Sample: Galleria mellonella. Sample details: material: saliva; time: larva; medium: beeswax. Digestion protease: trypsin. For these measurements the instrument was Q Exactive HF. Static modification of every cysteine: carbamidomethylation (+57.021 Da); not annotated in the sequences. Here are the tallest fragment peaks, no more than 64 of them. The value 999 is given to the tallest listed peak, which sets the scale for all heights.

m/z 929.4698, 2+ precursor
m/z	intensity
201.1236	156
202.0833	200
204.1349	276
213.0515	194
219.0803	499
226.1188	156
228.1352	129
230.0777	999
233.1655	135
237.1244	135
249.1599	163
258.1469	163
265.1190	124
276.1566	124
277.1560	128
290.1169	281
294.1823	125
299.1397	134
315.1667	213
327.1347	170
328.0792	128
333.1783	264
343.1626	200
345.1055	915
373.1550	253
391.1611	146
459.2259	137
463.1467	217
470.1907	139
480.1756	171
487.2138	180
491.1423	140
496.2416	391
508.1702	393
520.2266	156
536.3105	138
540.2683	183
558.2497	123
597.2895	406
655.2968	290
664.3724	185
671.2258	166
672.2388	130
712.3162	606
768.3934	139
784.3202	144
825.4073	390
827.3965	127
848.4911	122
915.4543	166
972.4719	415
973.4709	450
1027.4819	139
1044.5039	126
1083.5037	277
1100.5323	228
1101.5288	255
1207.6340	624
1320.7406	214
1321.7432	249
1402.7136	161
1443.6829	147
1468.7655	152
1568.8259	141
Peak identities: 294.1823 y2 +FK | 536.3105 y4 +EL | 664.3724 y5 +Q | 848.4911 y7 +AI | 1207.6340 y11 | 1568.8259 y14 +TFI | 219.0803 b2 +MS | 290.1169 b3 +A | 391.1611 b4 +T | 277.1560 y2-NH3 | 373.1550 b4-H2O | 520.2266 b5-H2O
Proposed sequence: MSATFIGNSTAIQELFK
Certainty: medium, 80%
Other contenders: M[Oxidation]AATFIGNSTAIQEIFK (very low, 10%)
Precursor neutral mass: 1856.925 Da